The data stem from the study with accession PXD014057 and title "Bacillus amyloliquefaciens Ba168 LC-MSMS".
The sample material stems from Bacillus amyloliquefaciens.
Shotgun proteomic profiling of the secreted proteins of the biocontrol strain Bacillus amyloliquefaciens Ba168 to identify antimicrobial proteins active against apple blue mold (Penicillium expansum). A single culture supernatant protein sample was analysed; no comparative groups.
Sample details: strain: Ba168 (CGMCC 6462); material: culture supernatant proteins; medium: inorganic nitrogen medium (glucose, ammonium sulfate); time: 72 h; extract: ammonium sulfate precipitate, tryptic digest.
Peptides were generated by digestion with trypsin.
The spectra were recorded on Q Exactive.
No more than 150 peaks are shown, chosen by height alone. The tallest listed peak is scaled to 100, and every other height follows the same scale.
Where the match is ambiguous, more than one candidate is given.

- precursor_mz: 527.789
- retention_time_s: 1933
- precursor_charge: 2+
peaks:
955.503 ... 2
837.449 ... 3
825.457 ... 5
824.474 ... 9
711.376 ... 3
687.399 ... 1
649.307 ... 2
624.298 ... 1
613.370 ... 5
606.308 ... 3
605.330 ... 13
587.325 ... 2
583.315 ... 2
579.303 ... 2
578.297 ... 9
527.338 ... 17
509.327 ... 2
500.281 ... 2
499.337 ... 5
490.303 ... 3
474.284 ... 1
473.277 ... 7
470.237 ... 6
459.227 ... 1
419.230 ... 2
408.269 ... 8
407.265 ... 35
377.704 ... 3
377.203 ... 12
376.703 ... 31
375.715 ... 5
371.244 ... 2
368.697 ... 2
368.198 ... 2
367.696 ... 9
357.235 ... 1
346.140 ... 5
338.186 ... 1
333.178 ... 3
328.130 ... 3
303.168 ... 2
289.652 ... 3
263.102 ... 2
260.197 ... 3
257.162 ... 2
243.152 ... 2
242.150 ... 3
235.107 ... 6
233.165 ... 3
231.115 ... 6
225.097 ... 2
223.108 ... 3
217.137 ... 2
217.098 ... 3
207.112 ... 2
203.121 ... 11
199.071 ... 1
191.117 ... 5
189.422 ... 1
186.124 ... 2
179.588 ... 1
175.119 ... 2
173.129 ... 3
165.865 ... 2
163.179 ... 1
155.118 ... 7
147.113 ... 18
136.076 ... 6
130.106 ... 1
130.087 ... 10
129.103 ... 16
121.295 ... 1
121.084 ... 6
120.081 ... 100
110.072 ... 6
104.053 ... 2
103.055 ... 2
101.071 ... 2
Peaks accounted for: 147.113: y1 | 129.103: y1-H2O | 203.121: a2 | 130.087: y1-NH3 | 824.474: y7 | 470.237: y4 | 110.072: Imm-H | 231.115: b2 | 711.376: y6 | 333.178: y3 | 955.503: y8 | 583.315: y5 | 101.071: Imm-Q | 104.053: Imm-M | 130.106: y1-H2O M+1
Peptide call: VMIQLHGEK, probability 99%
Modifications: none | Formula: C46H79N13O13S | Theoretical neutral mass: 1053.5641 Da | Share of listed intensity explained: 20% | Bond coverage: 7 of 8 | Neutral mass: 1053.563 Da